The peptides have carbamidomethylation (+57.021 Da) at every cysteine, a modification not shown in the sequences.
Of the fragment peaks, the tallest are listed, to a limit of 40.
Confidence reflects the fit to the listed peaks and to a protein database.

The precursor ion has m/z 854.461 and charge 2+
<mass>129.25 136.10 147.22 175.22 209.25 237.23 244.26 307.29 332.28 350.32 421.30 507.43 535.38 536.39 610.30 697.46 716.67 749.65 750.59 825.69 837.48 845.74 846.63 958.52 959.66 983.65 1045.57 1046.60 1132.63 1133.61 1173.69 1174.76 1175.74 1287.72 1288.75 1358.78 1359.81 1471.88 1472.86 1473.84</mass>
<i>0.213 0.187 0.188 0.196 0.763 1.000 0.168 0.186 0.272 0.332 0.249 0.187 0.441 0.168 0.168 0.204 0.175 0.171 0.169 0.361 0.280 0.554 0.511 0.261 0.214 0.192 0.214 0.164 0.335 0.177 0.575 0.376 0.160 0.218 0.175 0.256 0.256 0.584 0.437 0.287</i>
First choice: HVIANPEVVELSLCK (confident, 99%)
Mods: only the fixed ones | Theoretical neutral mass: 1706.9025 Da | Bond coverage: 8 of 14 | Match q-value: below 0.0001 | Neutral mass: 1706.907 Da | Residues whose order the peaks leave open: H1-V2, P6-V9, E10-L11, S12-L13
Explained peaks: {"b2": 237.23, "a2": 209.25, "y13": 1471.88, "y10": 1173.69, "parent-H2O²⁺": 845.74, "b5": 535.38, "y13+i": 1472.86, "y10+i": 1174.76, "b3": 350.32, "b3-H2O": 332.28, "y12+i": 1359.81, "y12": 1358.78, "b4": 421.30, "y11": 1287.72, "y1-H2O": 129.25, "y1": 147.22, "y4": 507.43, "y2": 307.29, "y6": 749.65, "b5+i": 536.39}

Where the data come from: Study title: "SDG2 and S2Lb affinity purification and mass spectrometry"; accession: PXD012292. Origin (species): Arabidopsis thaliana. Recorded for this sample: material: seedlings; time: 10 days old. Protease used: trypsin. Analysis was carried out on Orbitrap Fusion. Low-resolution MS/MS; allow 0.5 m/z on fragment masses.